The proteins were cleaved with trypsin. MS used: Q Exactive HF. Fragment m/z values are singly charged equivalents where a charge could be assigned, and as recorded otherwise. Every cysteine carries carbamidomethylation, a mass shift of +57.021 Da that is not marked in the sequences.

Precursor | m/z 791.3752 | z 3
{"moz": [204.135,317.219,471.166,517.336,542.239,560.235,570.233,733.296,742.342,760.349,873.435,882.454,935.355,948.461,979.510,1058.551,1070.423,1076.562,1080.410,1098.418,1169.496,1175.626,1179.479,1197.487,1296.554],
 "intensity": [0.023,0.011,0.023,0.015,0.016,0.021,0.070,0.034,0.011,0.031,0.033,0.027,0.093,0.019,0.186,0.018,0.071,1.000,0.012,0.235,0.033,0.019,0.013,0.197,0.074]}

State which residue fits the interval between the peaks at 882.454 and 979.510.
Measured gap 97.056 versus residue mass 97.053: a match to proline (P).

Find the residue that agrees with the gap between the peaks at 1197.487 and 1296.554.
Observed difference: 99.067. Matching residue: valine (V). Residue mass: 99.068.

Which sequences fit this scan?
MDSHVYSDYVVPPSYDSLLGK (secure)

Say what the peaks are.
204.135	y2
317.219	y3
471.166	b4
517.336	y5
542.239	a5
560.235	int. PPSYD
570.233	b5
733.296	b6
882.454	y8
935.355	b8
979.510	y9
1058.551	y10-H2O
1070.423	a9
1076.562	y10
1080.410	b9-H2O
1098.418	b9
1169.496	a10
1175.626	y11
1179.479	b10-H2O
1197.487	b10
1296.554	b11